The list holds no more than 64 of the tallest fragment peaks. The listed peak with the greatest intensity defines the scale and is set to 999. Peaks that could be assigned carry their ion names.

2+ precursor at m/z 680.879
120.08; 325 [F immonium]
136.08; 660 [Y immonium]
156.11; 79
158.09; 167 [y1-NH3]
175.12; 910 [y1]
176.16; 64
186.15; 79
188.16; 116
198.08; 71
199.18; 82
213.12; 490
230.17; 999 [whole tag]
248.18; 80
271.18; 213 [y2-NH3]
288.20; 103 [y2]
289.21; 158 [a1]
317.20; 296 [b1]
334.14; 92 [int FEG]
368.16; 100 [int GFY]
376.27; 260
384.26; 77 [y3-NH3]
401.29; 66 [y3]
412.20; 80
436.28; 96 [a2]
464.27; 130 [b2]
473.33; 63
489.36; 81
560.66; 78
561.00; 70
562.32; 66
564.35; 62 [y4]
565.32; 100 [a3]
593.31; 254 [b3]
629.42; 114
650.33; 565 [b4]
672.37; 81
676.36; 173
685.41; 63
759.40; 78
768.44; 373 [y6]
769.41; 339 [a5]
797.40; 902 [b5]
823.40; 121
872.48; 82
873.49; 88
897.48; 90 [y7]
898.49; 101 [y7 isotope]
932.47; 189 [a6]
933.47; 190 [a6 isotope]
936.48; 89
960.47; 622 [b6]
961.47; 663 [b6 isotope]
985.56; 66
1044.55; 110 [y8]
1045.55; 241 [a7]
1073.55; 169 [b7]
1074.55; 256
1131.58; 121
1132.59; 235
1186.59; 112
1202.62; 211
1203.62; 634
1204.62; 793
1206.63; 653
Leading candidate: [TMT6plex]-SFEGFYLLR (secure)
Modified residues: a TMT 6/10/11-plex tag on the N-terminus; Molecular formula: C63[13C]4H98N13[15N]O16; Monoisotopic mass: 1359.7390 Da; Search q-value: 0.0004; Protein match: SD07787p (Mipep, Q8T8Q1); Location: 55-63; Observed mass: 1359.743 Da; Order not fixed by the main ion series: none

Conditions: The sample comes from Drosophila melanogaster. Thoraces (50 per sample) homogenised in 8 M urea, LysC/trypsin digestion, TMT 10-plex labelling, pooled, basic pH reverse-phase fractionation, acidic pH C18 nanoLC-MS/MS on Orbitrap Fusion, data-dependent HCD. Recorded for this sample: run type: fraction series; strain: w1118; material: thorax (skeletal muscle), male; mixed conditions: age 1 week and 8 weeks; fraction: 8. The sample was digested using trypsin. The instrument in this experiment was Orbitrap Fusion; ions were fragmented by HCD.